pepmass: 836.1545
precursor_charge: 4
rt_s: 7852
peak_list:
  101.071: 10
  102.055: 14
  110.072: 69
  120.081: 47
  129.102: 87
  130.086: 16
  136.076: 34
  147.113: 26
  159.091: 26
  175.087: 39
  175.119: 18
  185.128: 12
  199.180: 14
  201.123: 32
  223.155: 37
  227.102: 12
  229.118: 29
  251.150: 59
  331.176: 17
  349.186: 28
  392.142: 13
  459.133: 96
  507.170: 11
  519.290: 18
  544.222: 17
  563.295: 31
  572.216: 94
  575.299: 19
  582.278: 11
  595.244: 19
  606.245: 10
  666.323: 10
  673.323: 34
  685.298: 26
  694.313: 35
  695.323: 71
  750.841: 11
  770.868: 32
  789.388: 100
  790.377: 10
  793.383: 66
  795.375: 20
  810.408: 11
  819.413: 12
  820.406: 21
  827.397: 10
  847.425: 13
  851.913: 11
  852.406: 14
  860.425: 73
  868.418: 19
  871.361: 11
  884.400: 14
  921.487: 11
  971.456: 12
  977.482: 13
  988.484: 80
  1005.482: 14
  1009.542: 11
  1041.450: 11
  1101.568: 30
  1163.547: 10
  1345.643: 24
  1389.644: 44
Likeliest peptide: HLNDDVVKIDFEDVIAEPEGTHSFDGIW[Oxidation]K [90%]
Mods: oxidation on W28; Monoisotopic mass: 3340.5888 Da; Precursor error: +0.0 ppm; Explained intensity: 54%; Backbone bonds with an ion: 16 of 28; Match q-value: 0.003; Protein match: Caveolin-1 (Cav1, P49817); Species: Mus musculus; Measured neutral mass: 3340.589 Da
Peak annotations: 147.113 [y1], 349.186 [y2], 519.290 [y4], 868.418 [y7], 1005.482 [y8], 1163.547 [y10], 582.278 [y10^2], 1389.644 [y12], 695.323 [y12^2], 795.375 [y14^2], 851.913 [y15^2], 251.150 [b2], 595.244 [b5], 694.313 [b6], 793.383 [b7], 921.487 [b8], 575.299 [b10^2], 770.868 [b13^2], 820.406 [b14^2], 129.102 [y1-18], 130.086 [y1-17], 331.176 [y2-18], 750.841 [y13-18^2], 1345.643 [b24-18^2], 223.155 [a2], 666.323 [a6], 185.128 [internal IA], 201.123 [internal ID-28], 227.102 [internal EP], 229.118 [internal ID], 392.142 [internal DFE], 507.170 [internal DFED], 102.055 [immonium E], 110.072 [immonium H], 120.081 [immonium F], 159.091 [immonium W]

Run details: Organism(s): Mus musculus. Conditions of this sample: genotype: wild type; material: lung; extract: integral membrane fraction (carbonate-extracted); time: adult. Proteolytic enzyme: trypsin.